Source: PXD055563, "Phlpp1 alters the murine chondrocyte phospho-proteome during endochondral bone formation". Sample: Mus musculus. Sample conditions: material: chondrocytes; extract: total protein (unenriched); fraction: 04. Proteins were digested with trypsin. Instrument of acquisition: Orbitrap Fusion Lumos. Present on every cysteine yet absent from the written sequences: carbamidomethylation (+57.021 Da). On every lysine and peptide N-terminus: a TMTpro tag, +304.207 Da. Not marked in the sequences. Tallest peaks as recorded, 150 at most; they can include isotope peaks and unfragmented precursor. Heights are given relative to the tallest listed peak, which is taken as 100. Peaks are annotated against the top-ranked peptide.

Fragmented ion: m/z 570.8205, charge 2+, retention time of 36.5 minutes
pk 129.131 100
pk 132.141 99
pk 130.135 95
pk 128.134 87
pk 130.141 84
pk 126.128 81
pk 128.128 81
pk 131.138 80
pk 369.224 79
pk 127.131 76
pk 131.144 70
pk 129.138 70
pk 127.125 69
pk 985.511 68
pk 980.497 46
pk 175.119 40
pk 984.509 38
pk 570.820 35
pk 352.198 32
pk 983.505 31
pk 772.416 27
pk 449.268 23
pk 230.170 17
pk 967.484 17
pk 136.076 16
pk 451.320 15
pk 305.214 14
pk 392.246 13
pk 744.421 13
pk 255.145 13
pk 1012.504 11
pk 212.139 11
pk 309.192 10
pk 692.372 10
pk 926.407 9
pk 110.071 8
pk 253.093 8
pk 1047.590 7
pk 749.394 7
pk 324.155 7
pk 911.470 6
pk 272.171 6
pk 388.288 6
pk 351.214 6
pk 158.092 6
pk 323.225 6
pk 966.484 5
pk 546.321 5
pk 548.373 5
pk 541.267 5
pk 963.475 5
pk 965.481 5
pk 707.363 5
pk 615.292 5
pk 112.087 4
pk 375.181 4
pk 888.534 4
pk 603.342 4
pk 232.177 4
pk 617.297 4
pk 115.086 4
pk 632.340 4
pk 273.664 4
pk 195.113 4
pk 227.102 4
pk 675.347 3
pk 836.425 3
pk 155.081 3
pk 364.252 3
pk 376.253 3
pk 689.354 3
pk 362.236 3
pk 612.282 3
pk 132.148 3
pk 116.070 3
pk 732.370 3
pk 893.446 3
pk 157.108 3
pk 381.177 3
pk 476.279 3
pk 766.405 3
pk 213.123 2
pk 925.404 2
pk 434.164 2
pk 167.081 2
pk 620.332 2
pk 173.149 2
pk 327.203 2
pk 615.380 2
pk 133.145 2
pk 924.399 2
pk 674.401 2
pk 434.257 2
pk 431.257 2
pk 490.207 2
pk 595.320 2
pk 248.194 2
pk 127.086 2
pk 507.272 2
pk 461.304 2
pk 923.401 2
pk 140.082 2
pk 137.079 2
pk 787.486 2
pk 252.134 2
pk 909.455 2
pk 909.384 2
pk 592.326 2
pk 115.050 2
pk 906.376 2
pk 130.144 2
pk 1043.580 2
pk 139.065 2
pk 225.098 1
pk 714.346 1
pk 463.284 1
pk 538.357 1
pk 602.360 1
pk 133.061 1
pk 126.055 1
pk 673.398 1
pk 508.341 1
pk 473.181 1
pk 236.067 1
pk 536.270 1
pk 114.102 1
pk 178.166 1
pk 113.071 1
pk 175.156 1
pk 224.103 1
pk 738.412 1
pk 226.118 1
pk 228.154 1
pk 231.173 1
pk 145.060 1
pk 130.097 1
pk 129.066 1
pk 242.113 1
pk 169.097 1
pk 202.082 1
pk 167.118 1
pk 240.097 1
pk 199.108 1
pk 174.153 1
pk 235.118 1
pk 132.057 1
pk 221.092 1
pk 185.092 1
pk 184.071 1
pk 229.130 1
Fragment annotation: y1 175.119, y2 272.171, y3 369.224, y5 595.320, y6 692.372, y7 749.394, b1 392.246, b2 449.268, b3 546.321, b5 772.416, y1-H2O 157.108, y1-NH3 158.092, y2-NH3 255.145, y3-H2O 351.214, y3-NH3 352.198, y6-NH3 675.347, y7-NH3 732.370, b2-H2O 431.257, a1 364.252, a5 744.421, prec²⁺ 570.820, int GPP 252.134, int PPE 324.155, int GPPE 381.177, imm. R-NH3 112.087, whole tag 305.214, reporter 126.128, reporter 127.125, reporter 127.131, reporter 128.128, reporter 128.134, reporter 129.131, reporter 129.138, reporter 130.135, reporter 130.141, reporter 130.144, reporter 131.138, reporter 131.144, reporter 132.141, reporter 132.148, reporter 133.145
Rank 1: SGPPEPPR [0.99]
Mods: only the fixed ones; Monoisotopic mass: 1139.6260 Da; Mass error: +0.4 ppm; Observed mass: 1139.626 Da; Order taken from the database: P4-E5